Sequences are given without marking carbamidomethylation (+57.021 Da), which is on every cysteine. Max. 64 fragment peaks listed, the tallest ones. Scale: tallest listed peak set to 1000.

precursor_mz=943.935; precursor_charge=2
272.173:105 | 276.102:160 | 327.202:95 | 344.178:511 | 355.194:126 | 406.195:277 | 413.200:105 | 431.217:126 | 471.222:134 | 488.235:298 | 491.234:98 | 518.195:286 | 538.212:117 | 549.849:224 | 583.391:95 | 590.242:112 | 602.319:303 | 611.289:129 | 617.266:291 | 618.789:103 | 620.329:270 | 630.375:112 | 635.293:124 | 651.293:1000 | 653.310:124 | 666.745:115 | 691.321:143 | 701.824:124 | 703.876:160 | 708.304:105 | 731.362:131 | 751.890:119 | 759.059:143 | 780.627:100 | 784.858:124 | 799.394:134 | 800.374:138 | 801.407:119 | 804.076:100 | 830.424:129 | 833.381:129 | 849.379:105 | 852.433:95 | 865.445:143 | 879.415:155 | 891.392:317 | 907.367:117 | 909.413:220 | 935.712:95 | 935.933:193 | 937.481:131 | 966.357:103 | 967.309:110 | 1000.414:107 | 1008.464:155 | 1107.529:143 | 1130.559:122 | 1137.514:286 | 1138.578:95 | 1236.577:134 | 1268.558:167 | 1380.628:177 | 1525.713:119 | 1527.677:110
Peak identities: 344.178 (y3 +PLD), 431.217 (y4 +S), 488.235 (y5 +G), 651.293 (y6 +Y), 879.415 (y8 +EV), 1107.529 (y10 +EV), 1380.628 (y12 +LC), 406.195 (b3 +EYL), 620.329 (b5 +TL), 909.413 (b7 +CE), 1008.464 (b8 +V), 1137.514 (b9 +E), 1236.577 (b10 +V), 413.200 (y4-H2O), 602.319 (b5-H2O), 891.392 (b7-H2O), 1525.713 (b13-H2O), 518.195 (int(CEVE))
Top candidate: EYLTLCEVEVYGSPLD
Confidence in the match: very strong, 99%
Calculated mass: 1885.8655 Da
Intensity explained: 45%
Backbone bonds with an ion: 11 of 15
Stretches of unproven order: E1-L3, P14-D16

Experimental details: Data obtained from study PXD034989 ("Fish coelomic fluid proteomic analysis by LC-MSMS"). Proteolysis was carried out with trypsin. The experiment used timsTOF Pro as its mass spectrometer.